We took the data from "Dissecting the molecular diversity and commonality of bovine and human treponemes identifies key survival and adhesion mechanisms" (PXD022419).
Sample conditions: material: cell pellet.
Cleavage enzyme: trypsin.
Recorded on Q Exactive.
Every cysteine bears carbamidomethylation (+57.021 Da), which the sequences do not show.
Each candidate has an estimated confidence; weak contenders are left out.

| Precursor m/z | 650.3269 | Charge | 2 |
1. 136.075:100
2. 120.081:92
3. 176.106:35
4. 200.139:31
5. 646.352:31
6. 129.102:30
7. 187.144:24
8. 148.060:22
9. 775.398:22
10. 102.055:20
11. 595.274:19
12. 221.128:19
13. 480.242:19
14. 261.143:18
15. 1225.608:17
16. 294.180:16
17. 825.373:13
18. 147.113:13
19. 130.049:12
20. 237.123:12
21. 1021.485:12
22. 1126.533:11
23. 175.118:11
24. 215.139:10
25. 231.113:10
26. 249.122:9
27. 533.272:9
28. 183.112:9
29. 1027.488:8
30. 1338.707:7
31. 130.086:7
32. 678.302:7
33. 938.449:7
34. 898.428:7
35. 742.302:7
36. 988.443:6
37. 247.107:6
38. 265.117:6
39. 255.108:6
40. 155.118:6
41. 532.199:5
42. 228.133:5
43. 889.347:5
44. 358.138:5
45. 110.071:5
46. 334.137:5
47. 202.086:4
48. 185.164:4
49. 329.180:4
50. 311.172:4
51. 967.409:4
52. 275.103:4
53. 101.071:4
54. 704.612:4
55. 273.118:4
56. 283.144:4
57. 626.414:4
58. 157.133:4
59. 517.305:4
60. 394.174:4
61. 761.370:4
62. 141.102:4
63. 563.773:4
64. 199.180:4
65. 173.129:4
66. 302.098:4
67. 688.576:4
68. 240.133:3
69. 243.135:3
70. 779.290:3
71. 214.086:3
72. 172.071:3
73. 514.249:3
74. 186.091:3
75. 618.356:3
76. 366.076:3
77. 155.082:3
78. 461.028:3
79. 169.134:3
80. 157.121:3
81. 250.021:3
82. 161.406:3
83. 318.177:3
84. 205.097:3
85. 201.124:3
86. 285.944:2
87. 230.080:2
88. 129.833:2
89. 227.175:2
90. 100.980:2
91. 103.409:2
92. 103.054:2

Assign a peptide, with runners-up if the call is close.
KAEGFIEYTIE (99%)

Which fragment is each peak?
136.075 = immonium Y; 120.081 = immonium F; 200.139 = b2; 646.352 = b6; 187.144 = int TI-CO; 148.060 = y1; 775.398 = b7; 102.055 = immonium E; 261.143 = y2; 130.049 = y1-H2O; 237.123 = int YT-CO; 1021.485 = b9-H2O; 215.139 = int TI; 533.272 = b5; 183.112 = b2-NH3; 938.449 = b8; 247.107 = int YT-H2O; 265.117 = int YT; 334.137 = int EGF; 329.180 = b3; 311.172 = b3-H2O; 243.135 = y2-H2O; 618.356 = a6; 318.177 = int GFI; 205.097 = int GF

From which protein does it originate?
Uncharacterized protein (HMPREF9195_01525, A0AA87NQ90, Treponema medium), residues 98 to 108.

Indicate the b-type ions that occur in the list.
b2, b3, b5, b6, b7 and b8.

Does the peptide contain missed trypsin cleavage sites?
1 found, after K1.

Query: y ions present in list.
y1 and y2.